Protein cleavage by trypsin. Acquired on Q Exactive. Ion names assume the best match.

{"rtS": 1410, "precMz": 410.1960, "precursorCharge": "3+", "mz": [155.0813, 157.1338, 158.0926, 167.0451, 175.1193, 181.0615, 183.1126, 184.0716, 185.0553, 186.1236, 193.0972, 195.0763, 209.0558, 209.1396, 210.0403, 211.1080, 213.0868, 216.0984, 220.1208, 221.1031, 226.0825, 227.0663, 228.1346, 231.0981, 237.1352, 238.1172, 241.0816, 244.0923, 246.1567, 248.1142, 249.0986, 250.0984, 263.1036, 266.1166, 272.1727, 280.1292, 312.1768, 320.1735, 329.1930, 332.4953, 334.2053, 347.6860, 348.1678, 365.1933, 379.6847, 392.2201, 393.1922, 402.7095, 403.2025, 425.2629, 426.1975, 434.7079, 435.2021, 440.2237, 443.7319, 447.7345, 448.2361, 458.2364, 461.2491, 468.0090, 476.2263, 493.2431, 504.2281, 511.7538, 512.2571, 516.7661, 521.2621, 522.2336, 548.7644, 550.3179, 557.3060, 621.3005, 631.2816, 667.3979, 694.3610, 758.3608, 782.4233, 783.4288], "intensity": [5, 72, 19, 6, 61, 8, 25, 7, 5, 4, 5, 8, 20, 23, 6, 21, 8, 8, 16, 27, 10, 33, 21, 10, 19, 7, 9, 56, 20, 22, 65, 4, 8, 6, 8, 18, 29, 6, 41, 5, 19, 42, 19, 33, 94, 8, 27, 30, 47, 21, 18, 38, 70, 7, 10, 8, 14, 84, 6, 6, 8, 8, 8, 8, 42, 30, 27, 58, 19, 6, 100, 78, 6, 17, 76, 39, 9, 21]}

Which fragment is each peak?
175.1193 y1 +R, 246.1567 y2 +A, 393.1922 y3 +M[+15.9949], 522.2336 y4 +E, 621.3005 y5 +V, 758.3608 y6 +H, 379.6847 y6++, 493.2431 y8++ +VQ, 244.0923 b2 +DQ, 158.0926 y1-NH3, 329.1930 y3-CH4SO, 458.2364 y4-CH4SO, 504.2281 y4-H2O, 557.3060 y5-CH4SO, 694.3610 y6-CH4SO, 347.6860 y6-CH4SO++, 434.7079 y7-H2O++, 435.2021 y7-NH3++, 461.2491 y8-CH4SO++, 548.7644 y9-NH3++, 226.0825 b2-H2O, 227.0663 b2-NH3, 216.0984 a2, 365.1933 int VQH

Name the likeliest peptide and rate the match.
DQVQHVEM[+15.9949]AR
Certainty: very high, 99%

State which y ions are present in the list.
y1, y2, y3, y4, y5, y6 and y8.

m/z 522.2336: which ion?
Peak at m/z 522.2336, assigned y4: the last 4 residues (EMAR), charge 1+.

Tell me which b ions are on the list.
b2.